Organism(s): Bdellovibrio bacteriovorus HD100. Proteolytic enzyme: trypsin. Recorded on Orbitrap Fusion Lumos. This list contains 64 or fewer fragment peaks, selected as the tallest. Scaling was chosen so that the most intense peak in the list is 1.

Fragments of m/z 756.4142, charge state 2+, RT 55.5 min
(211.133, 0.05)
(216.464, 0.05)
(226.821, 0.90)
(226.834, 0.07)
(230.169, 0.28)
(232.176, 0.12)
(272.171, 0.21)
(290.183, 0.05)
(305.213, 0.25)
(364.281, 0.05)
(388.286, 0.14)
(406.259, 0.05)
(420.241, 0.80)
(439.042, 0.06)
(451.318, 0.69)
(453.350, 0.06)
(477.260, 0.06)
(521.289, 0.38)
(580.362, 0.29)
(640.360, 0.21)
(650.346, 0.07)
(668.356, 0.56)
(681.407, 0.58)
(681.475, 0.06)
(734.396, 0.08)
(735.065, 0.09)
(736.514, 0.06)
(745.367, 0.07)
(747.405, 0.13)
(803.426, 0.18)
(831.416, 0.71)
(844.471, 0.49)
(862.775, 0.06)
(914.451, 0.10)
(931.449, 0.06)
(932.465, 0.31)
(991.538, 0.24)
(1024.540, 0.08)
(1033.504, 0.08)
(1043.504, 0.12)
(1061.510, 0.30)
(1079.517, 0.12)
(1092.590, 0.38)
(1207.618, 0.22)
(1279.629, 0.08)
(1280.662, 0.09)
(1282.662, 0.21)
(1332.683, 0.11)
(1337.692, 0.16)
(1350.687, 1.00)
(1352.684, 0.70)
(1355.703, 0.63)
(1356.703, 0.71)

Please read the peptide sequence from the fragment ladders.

Neutral precursor mass: 1510.814 Da, from m/z 756.4142 at charge 2+.

We read the y series from the C-terminus, starting from water plus a proton (19.018):
y1 451.318: +432.300 = K(+304.21)
y2 580.362: +129.044 = E
y3 681.407: +101.045 = T
y4 844.471: +163.064 = Y
y5 991.538: +147.067 = F
y6 1092.590: +101.052 = T
From: last y ion; to: whole peptide (MH+); difference: 419.23 = D with the terminal +304.21

b ions: N-terminus first, starting mass one proton (1.007):
b1 420.241: +419.234 = D with the terminal +304.21
b2 521.289: +101.048 = T
b3 668.356: +147.067 = F
b4 831.416: +163.060 = Y
b5 932.465: +101.049 = T
b6 1061.510: +129.045 = E
From the end of the b ladder to the whole peptide (MH+, less water): 432.30 = K(+304.21)

The matched peptide reads [TMTpro]-DTFYTEK[TMTpro] and has a calculated mass of 1510.816 Da.

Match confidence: confident, 99%
Marked peaks: y1 +K[TMTpro] = 451.318 | y2 +E = 580.362 | y3 +T = 681.407 | y4 +Y = 844.471 | y5 +F = 991.538 | y6 +T = 1092.590 | b1 +[TMTpro]-D = 420.241 | b2 +T = 521.289 | b3 +F = 668.356 | b4 +Y = 831.416 | b5 +T = 932.465 | b6 +E = 1061.510 | b3-H2O = 650.346 | b5-H2O = 914.451 | b6-H2O = 1043.504 | a3 = 640.360 | a4 = 803.426 | precursor-H2O^2+ = 747.405 | cleaved tag = 305.213